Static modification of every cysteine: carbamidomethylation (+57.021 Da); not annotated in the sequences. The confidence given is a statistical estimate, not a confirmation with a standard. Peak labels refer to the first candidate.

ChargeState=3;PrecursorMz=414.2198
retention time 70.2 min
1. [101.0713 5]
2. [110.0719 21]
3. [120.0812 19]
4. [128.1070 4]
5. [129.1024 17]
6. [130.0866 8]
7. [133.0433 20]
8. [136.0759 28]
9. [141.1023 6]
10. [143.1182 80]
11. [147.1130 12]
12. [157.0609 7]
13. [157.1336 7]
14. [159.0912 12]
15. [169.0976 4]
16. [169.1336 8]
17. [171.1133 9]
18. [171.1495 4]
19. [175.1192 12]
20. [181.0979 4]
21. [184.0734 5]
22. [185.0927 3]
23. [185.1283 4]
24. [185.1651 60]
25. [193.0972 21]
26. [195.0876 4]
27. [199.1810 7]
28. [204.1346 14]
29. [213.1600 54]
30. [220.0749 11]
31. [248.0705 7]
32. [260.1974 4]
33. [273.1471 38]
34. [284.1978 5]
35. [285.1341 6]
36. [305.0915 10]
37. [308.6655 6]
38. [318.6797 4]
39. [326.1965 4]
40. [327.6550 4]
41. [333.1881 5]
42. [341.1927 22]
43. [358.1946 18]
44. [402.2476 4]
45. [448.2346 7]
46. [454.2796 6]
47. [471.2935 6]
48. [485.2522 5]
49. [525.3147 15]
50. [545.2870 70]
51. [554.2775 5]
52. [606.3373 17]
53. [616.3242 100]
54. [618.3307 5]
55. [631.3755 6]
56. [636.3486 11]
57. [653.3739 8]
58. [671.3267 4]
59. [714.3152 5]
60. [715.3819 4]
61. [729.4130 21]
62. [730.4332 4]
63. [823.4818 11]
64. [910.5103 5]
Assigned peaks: 143.12 (a2), 341.19 (y3), 110.07 (imm H), 133.04 (imm C(cam)), 129.10 (y1-H2O), 525.31 (y5), 204.13 (y2), 147.11 (y1), 636.35 (y6-NH3), 823.48 (y8), 305.09 (int(CSG)), 171.11 (b2), 130.09 (y1-NH3), 653.37 (y6), 454.28 (y4), 910.51 (y9), 101.07 (imm Q), 318.68 (y6-NH3++)
Top candidate: GICSGLQAIHGK
Conf.: 0.99
Modified residues: only the fixed ones
Formula: C52H89N17O16S
Calculated mass: 1239.6394 Da
Bonds covered: 9 of 11
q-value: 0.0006
Source protein: non-specific serine/threonine protein kinase (STK16, A0A8V0ZI32)
Observed mass: 1239.638 Da

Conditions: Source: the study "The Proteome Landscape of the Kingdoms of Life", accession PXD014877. Proteolysis was carried out with trypsin. How were the spectra acquired? On Q Exactive, using HCD.